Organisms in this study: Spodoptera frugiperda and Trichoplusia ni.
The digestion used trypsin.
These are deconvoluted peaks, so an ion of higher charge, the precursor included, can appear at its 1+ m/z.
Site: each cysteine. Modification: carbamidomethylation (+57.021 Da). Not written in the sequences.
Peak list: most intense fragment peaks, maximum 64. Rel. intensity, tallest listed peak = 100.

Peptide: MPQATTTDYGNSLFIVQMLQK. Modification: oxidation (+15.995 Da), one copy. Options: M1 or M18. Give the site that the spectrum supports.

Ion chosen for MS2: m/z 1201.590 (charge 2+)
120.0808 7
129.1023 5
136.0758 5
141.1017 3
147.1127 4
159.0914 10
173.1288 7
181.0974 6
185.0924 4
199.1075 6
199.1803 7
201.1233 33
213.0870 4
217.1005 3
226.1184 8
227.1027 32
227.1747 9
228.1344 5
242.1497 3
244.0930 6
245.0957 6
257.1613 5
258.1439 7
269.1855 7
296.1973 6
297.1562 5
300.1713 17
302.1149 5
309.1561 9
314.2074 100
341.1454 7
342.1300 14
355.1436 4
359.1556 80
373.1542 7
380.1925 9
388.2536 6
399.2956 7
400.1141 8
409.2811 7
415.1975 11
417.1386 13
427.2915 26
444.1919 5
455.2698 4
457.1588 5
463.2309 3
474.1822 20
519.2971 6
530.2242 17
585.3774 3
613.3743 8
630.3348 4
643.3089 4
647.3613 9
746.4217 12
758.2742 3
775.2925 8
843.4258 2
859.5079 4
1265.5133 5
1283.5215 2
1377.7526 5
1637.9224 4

Checked against b3 at 373.1542, y5 at 647.3613 and y6 at 746.4217: M1 fits, no fit for M18. The peptide is M[Oxidation]PQATTTDYGNSLFIVQMLQK; the site is M1.

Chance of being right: 99%
Assignments: [(746.4217, "y6"), (647.3613, "y5"), (380.1925, "b4-CH4SO"), (309.1561, "b3-CH4SO"), (120.0808, "immonium F"), (373.1542, "b3"), (258.1439, "y2-NH3"), (519.2971, "y4"), (181.0974, "b2-CH4SO"), (245.0957, "b2"), (388.2536, "y3"), (1265.5133, "b12-H2O"), (1377.7526, "y12"), (257.1613, "y2-H2O"), (444.1919, "b4"), (136.0758, "immonium Y"), (129.1023, "y1-H2O"), (147.1127, "y1"), (355.1436, "b3-H2O"), (859.5079, "y7"), (630.3348, "y5-NH3"), (217.1005, "a2"), (1283.5215, "b12")]